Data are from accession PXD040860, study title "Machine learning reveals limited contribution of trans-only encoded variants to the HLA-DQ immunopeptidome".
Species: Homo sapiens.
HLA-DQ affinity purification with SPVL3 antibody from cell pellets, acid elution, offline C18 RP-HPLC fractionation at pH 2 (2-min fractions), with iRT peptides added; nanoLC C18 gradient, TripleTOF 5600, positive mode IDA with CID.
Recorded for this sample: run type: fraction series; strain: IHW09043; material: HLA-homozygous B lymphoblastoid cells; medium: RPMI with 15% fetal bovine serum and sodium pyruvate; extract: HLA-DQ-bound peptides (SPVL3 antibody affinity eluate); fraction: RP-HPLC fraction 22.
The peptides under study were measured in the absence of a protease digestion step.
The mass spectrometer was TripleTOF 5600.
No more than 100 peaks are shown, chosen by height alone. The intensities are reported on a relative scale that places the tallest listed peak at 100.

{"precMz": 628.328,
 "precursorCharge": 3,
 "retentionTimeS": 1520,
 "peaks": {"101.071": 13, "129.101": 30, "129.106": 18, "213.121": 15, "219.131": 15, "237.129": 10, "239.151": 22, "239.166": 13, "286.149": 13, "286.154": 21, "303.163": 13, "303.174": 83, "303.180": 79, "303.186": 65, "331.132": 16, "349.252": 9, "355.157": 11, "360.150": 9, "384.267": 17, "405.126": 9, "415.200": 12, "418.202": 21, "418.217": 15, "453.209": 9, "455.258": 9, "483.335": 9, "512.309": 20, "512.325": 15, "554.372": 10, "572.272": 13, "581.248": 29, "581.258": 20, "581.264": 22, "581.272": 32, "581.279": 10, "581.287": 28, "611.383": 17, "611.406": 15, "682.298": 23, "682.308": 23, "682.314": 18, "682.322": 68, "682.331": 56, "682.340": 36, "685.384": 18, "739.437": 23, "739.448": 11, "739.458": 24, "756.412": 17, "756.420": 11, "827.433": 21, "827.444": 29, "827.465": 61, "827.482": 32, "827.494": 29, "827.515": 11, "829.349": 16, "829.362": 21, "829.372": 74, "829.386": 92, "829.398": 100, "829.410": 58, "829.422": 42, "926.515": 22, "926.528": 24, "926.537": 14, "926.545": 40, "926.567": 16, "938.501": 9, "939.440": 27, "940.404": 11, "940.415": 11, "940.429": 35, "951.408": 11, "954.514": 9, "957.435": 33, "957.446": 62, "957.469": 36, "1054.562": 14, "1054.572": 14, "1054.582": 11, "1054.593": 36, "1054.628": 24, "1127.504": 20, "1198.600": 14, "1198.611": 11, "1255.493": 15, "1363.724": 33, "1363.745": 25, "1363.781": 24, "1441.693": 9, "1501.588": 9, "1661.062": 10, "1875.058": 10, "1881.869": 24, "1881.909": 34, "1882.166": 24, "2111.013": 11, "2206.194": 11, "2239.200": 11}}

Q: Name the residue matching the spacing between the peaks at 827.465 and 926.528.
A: Taking the difference yields 99.063, in agreement with valine (V), residue mass 99.068.

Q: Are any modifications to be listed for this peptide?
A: No modifications to list.

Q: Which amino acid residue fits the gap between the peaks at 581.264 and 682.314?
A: The gap is 101.050, which matches threonine (T), residue mass 101.048.

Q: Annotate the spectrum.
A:
ion	m/z
y2 +QR	303.18
y3 +D	418.20
y4 +Y	581.26
y5 +T	682.31
y6 +F	829.39
y6^2	415.20
y7 +Q	957.45
y10 +AAV	1198.60
b7	685.38
b8 +A	756.42
b9 +A	827.47
b10 +V	926.53
b11 +Q	1054.59
y2-NH3	286.15
y7-H2O	939.44
y7-NH3	940.42
b4-H2O	355.16
b10-NH3^2	455.26
imm Q	101.07

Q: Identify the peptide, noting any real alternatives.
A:
- SDIGAKIAAVQFTYDQR (very strong)